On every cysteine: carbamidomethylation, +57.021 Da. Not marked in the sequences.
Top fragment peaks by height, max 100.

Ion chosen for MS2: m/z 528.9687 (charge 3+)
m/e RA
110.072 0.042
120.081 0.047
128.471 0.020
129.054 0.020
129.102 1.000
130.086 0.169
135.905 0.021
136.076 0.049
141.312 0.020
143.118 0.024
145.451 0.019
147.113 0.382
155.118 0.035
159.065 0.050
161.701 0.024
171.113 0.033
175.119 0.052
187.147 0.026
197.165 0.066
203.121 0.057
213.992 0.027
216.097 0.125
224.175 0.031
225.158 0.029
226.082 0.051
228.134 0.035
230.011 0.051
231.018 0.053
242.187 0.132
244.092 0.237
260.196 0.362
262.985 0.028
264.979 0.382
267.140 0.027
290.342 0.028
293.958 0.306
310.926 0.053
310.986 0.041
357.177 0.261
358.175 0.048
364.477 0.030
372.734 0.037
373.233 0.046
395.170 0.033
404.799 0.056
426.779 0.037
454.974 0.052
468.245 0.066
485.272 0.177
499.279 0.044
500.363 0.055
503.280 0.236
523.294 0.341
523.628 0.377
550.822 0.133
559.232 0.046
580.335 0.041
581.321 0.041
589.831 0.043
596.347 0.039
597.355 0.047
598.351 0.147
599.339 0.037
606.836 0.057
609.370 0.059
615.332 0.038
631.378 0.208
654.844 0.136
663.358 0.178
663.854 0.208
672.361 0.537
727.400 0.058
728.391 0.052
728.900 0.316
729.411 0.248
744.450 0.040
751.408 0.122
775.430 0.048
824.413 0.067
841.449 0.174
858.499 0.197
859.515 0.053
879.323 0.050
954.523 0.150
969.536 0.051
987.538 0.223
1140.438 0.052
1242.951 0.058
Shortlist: {"KINEIENLKNELK": 0.99}
Mods: none | Chemical formula: C69H121N19O23 | Share of listed intensity explained: 71% | From protein: Centromere-associated protein E (CENPE, Q02224) | Protein positions: 1156-1168 | Organism: Homo sapiens | Observed mass: 1583.884 Da
Labelled peaks:
147.113,y(1)
260.196,y(2)
503.280,y(4)
631.378,y(5)
744.450,y(6)
372.734,y(6)++
858.499,y(7)
987.538,y(8)
550.822,y(9)++
615.332,y(10)++
672.361,y(11)++
728.900,y(12)++
242.187,b(2)
485.272,b(4)
598.351,b(5)
727.400,b(6)
841.449,b(7)
954.523,b(8)
663.358,b(11)++
129.102,y(1)-H2O
130.086,y(1)-NH3
969.536,y(8)-H2O
606.836,y(10)-NH3++
663.854,y(11)-NH3++
224.175,b(2)-H2O
225.158,b(2)-NH3
468.245,b(4)-NH3
580.335,b(5)-H2O
581.321,b(5)-NH3
824.413,b(7)-NH3
589.831,b(10)-H2O++
654.844,b(11)-NH3++
523.294,p-NH3+++
216.097,int. NE-CO
226.082,int. NE-H2O
228.134,int. IN
244.092,int. NE
357.177,int. INE
523.628,p-NH3+++ isotope

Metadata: Sample source (organism): Homo sapiens. Proteins were proteolysed with trypsin. Note that fragmentation was by HCD.